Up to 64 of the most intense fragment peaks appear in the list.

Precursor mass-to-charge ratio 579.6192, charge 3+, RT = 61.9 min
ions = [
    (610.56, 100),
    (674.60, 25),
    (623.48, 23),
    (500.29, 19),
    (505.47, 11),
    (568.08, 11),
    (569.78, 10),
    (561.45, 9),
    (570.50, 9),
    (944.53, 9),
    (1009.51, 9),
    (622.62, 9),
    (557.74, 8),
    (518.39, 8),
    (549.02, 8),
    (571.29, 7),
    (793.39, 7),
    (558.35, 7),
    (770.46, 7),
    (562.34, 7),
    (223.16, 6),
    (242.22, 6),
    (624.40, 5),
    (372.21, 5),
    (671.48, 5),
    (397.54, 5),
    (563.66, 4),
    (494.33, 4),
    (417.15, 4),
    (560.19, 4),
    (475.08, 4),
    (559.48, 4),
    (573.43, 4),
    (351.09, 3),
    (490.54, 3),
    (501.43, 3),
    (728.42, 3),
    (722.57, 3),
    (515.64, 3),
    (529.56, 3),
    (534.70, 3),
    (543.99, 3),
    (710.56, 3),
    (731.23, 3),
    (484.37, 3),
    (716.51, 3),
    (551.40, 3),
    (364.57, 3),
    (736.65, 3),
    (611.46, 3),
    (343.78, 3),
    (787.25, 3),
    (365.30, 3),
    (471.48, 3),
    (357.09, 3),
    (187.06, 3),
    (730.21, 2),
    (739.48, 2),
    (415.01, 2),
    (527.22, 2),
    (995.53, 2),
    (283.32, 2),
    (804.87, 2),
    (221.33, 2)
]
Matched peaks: 365.30 y3 | 494.33 y4 | 623.48 y5 | 793.39 y7 | 1009.51 y9 | 505.47 y9^2+ | 610.56 y11^2+ | 674.60 y12^2+ | 518.39 b4 | 728.42 b6 | 944.53 b8 | 557.74 b10^2+ | 622.62 b11^2+ | 372.21 b3-H2O | 500.29 b4-H2O | 624.40 y5 isotope
Possible peptides:
  EFIQPISEGIEEAM[Oxidation]K (99%)
PTMs: oxidation on M14
Elemental formula: C76H121N17O27S
Calculated monoisotopic mass: 1735.8339 Da
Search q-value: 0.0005
Species: Butyrivibrio fibrisolvens
Precursor neutral mass: 1735.836 Da

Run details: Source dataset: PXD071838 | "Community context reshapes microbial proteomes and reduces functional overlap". The digest was prepared with trypsin. Spectra were acquired by CID fragmentation. MS2 resolution: low (0.5 m/z tolerance).